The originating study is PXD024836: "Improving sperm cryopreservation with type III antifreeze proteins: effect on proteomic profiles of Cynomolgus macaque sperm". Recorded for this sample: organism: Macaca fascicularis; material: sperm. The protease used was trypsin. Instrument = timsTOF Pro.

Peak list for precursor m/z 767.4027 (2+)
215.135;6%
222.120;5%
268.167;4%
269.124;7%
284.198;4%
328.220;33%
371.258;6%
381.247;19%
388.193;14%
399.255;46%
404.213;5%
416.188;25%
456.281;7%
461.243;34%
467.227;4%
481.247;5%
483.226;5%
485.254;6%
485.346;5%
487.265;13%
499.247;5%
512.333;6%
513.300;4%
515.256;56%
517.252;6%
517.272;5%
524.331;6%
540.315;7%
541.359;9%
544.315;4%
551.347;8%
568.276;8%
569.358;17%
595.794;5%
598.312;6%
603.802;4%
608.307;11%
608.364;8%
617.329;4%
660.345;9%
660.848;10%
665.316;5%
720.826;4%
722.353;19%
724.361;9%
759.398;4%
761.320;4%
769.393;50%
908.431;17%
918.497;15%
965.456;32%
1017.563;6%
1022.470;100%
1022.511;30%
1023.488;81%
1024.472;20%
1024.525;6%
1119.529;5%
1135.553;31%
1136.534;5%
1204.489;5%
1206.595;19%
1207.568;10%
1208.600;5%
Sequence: TLLAIGGWNFGTQR (99%)
Formula: C70H108N20O19
Calculated monoisotopic mass: 1532.8100 Da
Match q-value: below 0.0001
Measured neutral mass: 1532.791 Da
Residues whose order the peaks leave open: T1-L2, T12-R14
What each peak is: 404.213 y3, 461.243 y4, 608.307 y5, 722.353 y6, 908.431 y7, 965.456 y8, 483.226 y8 2+, 1022.470 y9, 1135.553 y10, 568.276 y10 2+, 1206.595 y11, 603.802 y11 2+, 660.345 y12 2+, 215.135 b2, 328.220 b3, 399.255 b4, 512.333 b5, 569.358 b6, 381.247 b4-H2O, 551.347 b6-H2O, 608.364 b7-H2O, 660.848 y12 2+ isotope